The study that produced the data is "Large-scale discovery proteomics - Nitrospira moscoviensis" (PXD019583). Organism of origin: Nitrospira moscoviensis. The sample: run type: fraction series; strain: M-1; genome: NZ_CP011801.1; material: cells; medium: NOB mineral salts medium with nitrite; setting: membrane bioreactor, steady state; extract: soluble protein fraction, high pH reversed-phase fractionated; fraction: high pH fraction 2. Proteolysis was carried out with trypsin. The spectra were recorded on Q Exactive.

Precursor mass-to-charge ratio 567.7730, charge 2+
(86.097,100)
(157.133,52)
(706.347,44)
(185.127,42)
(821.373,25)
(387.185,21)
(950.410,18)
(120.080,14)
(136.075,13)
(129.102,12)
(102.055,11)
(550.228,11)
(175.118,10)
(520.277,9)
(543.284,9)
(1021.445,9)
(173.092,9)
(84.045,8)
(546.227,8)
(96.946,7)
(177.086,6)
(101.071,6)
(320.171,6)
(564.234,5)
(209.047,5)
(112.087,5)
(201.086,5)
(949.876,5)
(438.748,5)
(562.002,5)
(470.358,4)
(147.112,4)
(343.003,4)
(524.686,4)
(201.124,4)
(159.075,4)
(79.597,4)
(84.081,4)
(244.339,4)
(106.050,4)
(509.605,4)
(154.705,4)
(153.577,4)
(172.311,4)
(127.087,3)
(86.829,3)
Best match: LAEN(deam)YRPPSS, probability 0.99
Mods: deamidation on N4
Elemental formula: C49H75N13O18
Theoretical neutral mass: 1133.5353 Da
Explained intensity: 71%
Bonds covered: 7 of 9
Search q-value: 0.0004
Protein match: Putative Fe(2+)-trafficking protein YggX (NITMOv2_1765, A0A0K2GB59)
Residues: 84-93
Residues the ladder does not order: P7-S9
Assigned peaks: {"106.05": "y1", "387.19": "y4", "543.28": "y5", "706.35": "y6", "821.37": "y7", "950.41": "y8", "1021.45": "y9", "185.13": "b2", "157.13": "a2", "173.09": "int AE-CO", "201.09": "int AE", "320.17": "int YR", "564.23": "int EN(deam)YR", "84.05": "imm(E-H2O)", "86.10": "imm(L/I)", "102.06": "imm(E)", "112.09": "imm(R-NH3)", "136.08": "imm(Y)"}